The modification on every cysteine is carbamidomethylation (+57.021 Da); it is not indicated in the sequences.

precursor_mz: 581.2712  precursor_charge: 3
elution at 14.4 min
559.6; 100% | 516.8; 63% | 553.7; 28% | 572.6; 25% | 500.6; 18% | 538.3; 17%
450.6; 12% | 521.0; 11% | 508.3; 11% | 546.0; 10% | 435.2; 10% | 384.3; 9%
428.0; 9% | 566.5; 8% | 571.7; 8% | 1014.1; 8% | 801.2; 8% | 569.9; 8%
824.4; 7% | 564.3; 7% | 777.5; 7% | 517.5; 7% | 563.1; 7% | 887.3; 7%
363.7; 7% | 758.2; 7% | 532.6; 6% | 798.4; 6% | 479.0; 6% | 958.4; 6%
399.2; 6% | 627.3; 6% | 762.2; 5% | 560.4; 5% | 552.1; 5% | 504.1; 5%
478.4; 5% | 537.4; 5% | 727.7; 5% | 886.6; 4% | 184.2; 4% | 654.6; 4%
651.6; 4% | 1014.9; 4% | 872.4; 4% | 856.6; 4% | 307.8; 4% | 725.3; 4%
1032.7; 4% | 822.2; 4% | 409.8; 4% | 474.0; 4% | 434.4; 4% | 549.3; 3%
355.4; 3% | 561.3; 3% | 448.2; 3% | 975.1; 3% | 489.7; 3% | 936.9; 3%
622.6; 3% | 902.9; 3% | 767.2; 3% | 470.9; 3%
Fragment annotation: y6^2+ (384.3), y7 +G (824.4), y13^3+ (500.6), y14^3+ +L (538.3), b3 +ELR (399.2), b10^2+ (553.7), b11^2+ +M[+15.9949] (627.3), b8-18^2+ (450.6)
Interpretation: ELRDM[+15.9949]TGVGMM[+15.9949]DAKR, 0.75; or ELRDM[+15.9949]TGVGM[+15.9949]MDAKR, 0.15
From protein: Elongation factor Ts (tsf, A0A2T5IK99) | Organism: Trichococcus patagoniensis

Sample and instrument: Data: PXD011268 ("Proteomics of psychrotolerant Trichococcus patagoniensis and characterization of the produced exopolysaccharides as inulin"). The sample is from Trichococcus patagoniensis. The sample: strain: DSM 18806T; material: cells; treatment: growth at 30 °C; extract: French press lysate, in-gel tryptic digest; fraction: gel slice c. The enzyme used for digestion was trypsin. Spectra from LTQ Orbitrap, fragmentation method CID. Low-resolution MS/MS; allow 0.5 m/z on fragment masses.